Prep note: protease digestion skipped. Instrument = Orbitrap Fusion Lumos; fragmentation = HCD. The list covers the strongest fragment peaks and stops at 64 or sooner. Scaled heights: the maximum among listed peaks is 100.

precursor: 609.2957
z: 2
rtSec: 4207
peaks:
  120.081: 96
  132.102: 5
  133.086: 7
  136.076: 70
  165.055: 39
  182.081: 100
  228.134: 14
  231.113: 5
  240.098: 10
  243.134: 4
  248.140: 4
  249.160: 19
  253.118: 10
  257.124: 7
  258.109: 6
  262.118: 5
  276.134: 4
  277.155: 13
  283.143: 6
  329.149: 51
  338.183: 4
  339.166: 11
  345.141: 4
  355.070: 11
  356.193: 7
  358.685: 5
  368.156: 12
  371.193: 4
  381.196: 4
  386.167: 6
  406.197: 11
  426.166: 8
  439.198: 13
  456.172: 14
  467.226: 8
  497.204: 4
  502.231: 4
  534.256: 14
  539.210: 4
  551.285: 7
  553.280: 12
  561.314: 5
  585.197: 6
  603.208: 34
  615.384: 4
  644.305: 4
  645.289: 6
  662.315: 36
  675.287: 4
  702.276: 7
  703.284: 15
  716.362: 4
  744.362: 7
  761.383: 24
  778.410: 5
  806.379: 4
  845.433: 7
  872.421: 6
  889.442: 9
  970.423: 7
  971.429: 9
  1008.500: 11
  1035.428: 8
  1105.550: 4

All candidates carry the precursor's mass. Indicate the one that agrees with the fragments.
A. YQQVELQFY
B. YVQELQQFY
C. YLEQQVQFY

C, i.e. YLEQQVQFY. The b and y ion matches total 4 for A, 4 for B and 8 for C.

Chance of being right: 0.99
Annotated peaks: 120.081 imm. F | 136.076 imm. Y | 182.081 y1 | 228.134 int(QV) | 240.098 int(EQ-H2O) | 243.134 int(LE) | 248.140 int(QF-CO) | 249.160 a2 | 257.124 int(QQ) | 258.109 int(EQ) | 276.134 int(QF) | 277.155 b2 | 329.149 y2 | 356.193 int(QQV) | 368.156 int(EQQ-H2O) | 371.193 int(LEQ) | 386.167 int(EQQ) | 406.197 b3 | 439.198 y3-H2O | 534.256 b4 | 644.305 b5-H2O | 645.289 b5-NH3 | 662.315 b5 | 744.362 b6-NH3 | 761.383 b6 | 872.421 b7-NH3 | 889.442 b7